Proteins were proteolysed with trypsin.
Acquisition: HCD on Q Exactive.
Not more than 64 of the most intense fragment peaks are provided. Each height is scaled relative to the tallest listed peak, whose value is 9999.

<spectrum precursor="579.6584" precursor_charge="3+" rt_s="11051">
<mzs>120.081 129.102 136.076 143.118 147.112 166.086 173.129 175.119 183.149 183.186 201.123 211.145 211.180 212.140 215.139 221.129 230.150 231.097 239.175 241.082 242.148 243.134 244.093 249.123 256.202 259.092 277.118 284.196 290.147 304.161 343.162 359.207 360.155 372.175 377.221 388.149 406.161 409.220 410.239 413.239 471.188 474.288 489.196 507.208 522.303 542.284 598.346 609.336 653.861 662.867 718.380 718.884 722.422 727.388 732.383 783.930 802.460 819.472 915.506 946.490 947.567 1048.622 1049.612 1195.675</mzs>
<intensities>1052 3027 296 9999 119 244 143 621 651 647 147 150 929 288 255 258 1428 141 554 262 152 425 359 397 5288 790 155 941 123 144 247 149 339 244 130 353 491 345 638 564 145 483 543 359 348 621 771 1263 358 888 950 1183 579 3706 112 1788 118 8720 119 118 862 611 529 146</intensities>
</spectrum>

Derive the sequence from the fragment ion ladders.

The uncharged mass of the precursor at m/z 579.6584 (3+) is 1735.953 Da.

The y series goes from the C-terminus, and its starting value is water plus a proton (19.018):
y1 175.119: +156.101 = R
y3 409.220: +234.101 = a gap consistent with A + Y, or F + S, or H + P
y4 522.303: +113.083 = L/I
y5 609.336: +87.033 = S
y6 722.422: +113.086 = L/I
y7 819.472: +97.050 = P
y8 947.567: +128.095 = K
y9 1048.622: +101.055 = T
y10 1195.675: +147.053 = F
Spacing between the final y ion and MH+: 541.29 = an unread stretch

b ladder (N-terminus first), start = proton (1.007):
b? 284.196: +283.189 = an unread stretch
b? 413.239: +129.043 = E
b? 542.284: +129.045 = E

What the steps support is <283.189>EEFTKPLSL<234.101>R; they leave the rest open. Mass does not tell L from I, so L stands for either.

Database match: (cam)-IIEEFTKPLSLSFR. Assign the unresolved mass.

Gap 283.189 -> (cam)-II (283.190)
Gap 234.101 -> SF (234.100)
The peptide's calculated mass is 1735.951 Da.

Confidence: very likely
Assignments: [(120.081, "imm F"), (143.118, "a1"), (173.129, "internal LS-CO"), (175.119, "y1"), (183.149, "internal PL-CO"), (201.123, "internal LS"), (211.145, "internal PL"), (212.140, "internal TK-H2O"), (215.139, "internal IE-CO"), (221.129, "internal FT-CO"), (230.150, "internal TK"), (231.097, "internal EE-CO"), (241.082, "internal EE-H2O"), (243.134, "internal IE"), (249.123, "internal FT"), (256.202, "a2"), (259.092, "internal EE"), (277.118, "internal EF"), (284.196, "b2"), (359.207, "internal FTK-H2O"), (372.175, "internal IEE"), (377.221, "internal FTK"), (388.149, "internal EEF-H2O"), (406.161, "internal EEF"), (409.220, "y3"), (410.239, "y7²⁺"), (413.239, "b3"), (474.288, "y8²⁺"), (507.208, "internal EEFT"), (522.303, "y4"), (542.284, "b4"), (598.346, "y10²⁺"), (609.336, "y5"), (653.861, "y11-H2O²⁺"), (662.867, "y11²⁺"), (718.380, "y12-H2O²⁺"), (718.884, "y12-H2O²⁺ isotope"), (722.422, "y6"), (727.388, "y12²⁺"), (783.930, "y13²⁺"), (819.472, "y7"), (947.567, "y8"), (1048.622, "y9"), (1195.675, "y10")]